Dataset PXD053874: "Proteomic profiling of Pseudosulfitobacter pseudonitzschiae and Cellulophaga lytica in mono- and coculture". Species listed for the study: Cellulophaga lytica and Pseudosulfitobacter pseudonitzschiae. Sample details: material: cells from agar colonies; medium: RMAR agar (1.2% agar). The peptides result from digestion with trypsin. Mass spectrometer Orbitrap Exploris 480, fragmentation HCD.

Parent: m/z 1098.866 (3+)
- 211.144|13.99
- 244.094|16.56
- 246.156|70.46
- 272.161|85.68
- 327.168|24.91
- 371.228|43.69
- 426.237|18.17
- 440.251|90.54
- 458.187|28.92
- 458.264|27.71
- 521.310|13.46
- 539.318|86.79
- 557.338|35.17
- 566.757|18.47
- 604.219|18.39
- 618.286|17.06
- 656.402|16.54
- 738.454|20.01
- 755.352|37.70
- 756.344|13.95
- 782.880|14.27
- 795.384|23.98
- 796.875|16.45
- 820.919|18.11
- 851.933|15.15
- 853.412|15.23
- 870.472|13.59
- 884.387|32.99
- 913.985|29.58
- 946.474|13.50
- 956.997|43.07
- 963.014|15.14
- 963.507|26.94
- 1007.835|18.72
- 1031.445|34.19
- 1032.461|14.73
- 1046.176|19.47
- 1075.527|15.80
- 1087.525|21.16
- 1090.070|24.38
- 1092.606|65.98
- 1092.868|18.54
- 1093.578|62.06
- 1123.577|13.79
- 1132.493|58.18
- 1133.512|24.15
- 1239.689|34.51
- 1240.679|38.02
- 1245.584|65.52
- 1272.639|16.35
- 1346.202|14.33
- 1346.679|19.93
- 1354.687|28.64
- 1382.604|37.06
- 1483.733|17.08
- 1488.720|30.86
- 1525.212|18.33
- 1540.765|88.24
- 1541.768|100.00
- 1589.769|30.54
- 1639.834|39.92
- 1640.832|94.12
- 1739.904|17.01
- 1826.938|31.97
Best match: ASN(deam)GASDFGNKFGQPLITGSVLTFEHQEDAR, 0.75; else none of these, 0.25
Fragment matches:
244.094 int(N(deam)GA)
246.156 y_2+
272.161 int(ITG)
566.757 y_9++
604.219 b_7+
618.286 y_5+
755.352 y_6+
795.384 y_14++
796.875 b_16++
851.933 y_15++
853.412 b_17++
884.387 y_7+
956.997 y_17++
1007.835 y_28+++
1031.445 y_8+
1046.176 y_29+++
1092.868 p-H2O+++
1123.577 b_23-H2O++
1132.493 y_9+
1245.584 y_10+
1272.639 y_23++
1346.202 y_24++
1382.604 b_14+
1488.720 y_13+
1525.212 b_29++
1589.769 y_14+